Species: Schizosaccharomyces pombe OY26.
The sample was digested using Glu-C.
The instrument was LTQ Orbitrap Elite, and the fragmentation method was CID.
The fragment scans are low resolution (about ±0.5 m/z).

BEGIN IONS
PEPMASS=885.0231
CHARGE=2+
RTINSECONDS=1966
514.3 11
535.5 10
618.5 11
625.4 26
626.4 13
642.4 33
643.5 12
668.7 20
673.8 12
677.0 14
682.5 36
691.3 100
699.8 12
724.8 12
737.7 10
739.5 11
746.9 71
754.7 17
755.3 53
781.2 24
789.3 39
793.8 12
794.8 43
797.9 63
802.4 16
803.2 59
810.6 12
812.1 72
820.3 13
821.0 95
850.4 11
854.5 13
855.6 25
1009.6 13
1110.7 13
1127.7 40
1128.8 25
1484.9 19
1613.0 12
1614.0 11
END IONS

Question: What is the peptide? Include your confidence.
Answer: RKSAAKPVGRTVEKLE (0.99)

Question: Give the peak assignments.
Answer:
  1127.7 y10
  699.8 y13^2+
  1484.9 y14
  1613.0 y15
  514.3 b5
  642.4 b6
  739.5 b7
  691.3 b13^2+
  755.3 b14^2+
  1110.7 y10-NH3
  625.4 b6-NH3
  810.6 a8
  626.4 b6-NH3 M+1
  643.5 b6 M+1
  1128.8 y10 M+1
  1614.0 y15 M+1